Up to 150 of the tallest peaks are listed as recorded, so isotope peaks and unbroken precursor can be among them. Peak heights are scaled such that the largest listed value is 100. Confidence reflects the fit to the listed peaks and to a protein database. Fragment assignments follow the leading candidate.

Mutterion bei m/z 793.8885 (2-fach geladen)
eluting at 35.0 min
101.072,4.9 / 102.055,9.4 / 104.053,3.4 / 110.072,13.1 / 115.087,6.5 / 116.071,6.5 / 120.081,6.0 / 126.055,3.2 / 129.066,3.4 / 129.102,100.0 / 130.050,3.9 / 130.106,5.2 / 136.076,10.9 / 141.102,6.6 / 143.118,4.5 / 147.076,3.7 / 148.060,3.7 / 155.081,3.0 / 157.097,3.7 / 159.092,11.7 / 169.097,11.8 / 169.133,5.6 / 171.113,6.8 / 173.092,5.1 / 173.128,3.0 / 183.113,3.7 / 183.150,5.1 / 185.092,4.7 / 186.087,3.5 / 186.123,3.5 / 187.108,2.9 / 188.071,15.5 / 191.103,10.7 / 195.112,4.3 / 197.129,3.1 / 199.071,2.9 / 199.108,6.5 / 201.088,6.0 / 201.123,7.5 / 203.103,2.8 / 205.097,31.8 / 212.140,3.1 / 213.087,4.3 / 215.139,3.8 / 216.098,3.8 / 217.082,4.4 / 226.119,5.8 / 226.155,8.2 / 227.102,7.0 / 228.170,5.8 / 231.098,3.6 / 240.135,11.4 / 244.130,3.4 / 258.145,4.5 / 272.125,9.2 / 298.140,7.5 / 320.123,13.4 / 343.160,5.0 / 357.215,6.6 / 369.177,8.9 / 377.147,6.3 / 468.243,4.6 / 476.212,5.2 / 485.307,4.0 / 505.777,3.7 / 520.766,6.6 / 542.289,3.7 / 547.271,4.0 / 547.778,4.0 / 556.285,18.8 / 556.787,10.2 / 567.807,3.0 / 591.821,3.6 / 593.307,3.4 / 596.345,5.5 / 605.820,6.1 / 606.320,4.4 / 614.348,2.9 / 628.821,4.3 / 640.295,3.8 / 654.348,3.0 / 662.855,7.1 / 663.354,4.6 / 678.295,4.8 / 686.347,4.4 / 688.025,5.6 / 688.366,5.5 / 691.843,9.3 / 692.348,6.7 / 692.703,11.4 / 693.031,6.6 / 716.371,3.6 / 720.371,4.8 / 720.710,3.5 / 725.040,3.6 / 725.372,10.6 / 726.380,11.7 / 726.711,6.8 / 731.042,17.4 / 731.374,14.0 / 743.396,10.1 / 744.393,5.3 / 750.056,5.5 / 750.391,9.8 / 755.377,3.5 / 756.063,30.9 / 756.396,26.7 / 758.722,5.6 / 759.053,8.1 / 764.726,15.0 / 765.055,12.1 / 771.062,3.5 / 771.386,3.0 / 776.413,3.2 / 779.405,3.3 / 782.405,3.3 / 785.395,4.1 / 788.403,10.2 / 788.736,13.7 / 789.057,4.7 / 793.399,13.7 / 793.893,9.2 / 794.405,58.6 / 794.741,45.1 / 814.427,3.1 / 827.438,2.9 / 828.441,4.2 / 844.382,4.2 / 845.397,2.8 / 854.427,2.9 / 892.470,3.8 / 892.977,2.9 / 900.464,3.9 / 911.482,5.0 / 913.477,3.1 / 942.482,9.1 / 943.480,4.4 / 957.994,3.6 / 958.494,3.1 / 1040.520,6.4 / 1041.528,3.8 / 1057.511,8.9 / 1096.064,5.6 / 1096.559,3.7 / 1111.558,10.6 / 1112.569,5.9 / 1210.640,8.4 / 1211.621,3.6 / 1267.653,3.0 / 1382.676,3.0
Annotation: E immonium at 102.055, W immonium at 159.092, y1 at 205.097, b2-H2O at 240.135, b2 at 258.145, int. AEA at 272.125, int. EPA at 298.140, y2 at 320.123, int. AVGD at 343.160, b3 at 357.215, int. PAEA at 369.177, y3 at 377.147, int. PAEAV at 468.243, y4 at 476.212, b4 at 485.307, b9++ at 520.766, b10-H2O++ at 547.271, b10-H2O++ M+1 at 547.778, b10++ at 556.285, b10++ M+1 at 556.787, b5-H2O at 596.345, b11++ at 605.820, b11++ M+1 at 606.320, b5 at 614.348, b13++ at 691.843, b13++ M+1 at 692.348, b6 at 743.396, precursor++ at 793.893, y8 at 844.382, b8 at 911.482, b9 at 1040.520, b9 M+1 at 1041.528, b10 at 1111.558, b10 M+1 at 1112.569, b11 at 1210.640, b12 at 1267.653, b13 at 1382.676
Best match: KEVKEEPAEAVGDW - secure, 99%
Chemical formula: C70H107N17O25
Calculated mass: 1585.7624 Da
Backbone bonds with an ion: 11 of 13
Source protein: Troponin I (B9VJM2)
Residues: 141-154
Observed mass: 1585.762 Da

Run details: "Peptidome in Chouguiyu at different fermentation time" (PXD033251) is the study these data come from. Organism: Siniperca chuatsi. Fish homogenised in 0.01 M HCl, ethanol precipitation of protein, desalting, lyophilisation, Oasis HLB and MCX cleanup; Easy-nLC 1200 C18 90 min gradient, Q Exactive HF-X positive mode, m/z 350-1500, data-dependent top-20 MS/MS. Recorded for this sample: material: fermented fish (Chouguiyu); treatment: spontaneous fermentation; time: 8 days fermentation; extract: peptide extract (0.01 M HCl, ethanol deproteinised). No protease digestion was performed before the peptides were measured. Ions fragmented via HCD.